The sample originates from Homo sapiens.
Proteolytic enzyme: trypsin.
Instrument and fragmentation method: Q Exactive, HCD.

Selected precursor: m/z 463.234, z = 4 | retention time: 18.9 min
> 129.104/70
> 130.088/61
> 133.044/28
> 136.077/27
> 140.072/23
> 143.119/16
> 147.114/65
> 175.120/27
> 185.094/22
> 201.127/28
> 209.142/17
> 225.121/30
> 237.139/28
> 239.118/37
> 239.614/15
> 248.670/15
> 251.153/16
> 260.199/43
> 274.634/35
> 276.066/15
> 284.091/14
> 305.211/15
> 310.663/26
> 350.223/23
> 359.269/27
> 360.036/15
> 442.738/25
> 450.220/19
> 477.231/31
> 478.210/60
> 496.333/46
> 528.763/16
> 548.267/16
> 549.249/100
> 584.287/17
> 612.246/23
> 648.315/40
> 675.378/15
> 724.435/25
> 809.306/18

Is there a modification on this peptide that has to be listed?
Yes, carbamidomethylation on C10.

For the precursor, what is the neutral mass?
A neutral mass of 1848.907 Da follows from (m/z − 1.00728) × 4.

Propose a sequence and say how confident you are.
QTQHAVEGDC[+57.0215]DIHVLK (99%)

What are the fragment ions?
y1 (147.11) | y2 (260.20) | y3 (359.27) | y4 (496.33) | y4++ (248.67) | y5++ (305.21) | y6 (724.44) | y7++ (442.74) | y9++ (528.76) | y1-H2O (129.10) | y1-NH3 (130.09) | y10-H2O++ (584.29) | b4-H2O (477.23) | b4-NH3 (478.21) | b4-H2O++ (239.12) | b5-H2O (548.27) | b5-NH3 (549.25) | b5-H2O++ (274.63) | b6-NH3 (648.32) | b11-H2O++ (612.25) | int HV-CO (209.14) | int HV (237.14) | int IH (251.15) | int DC[+57.0215] (276.07) | int IHV (350.22) | immonium C(cam) (133.04)

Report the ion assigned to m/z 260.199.
The ion at m/z 260.199 is y2, corresponding to the last 2 residues (LK), charge 1+.

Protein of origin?
Alpha-2-HS-glycoprotein (AHSG, P12763, Bos taurus), residues 105 to 120.

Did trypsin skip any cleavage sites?
Count: 0.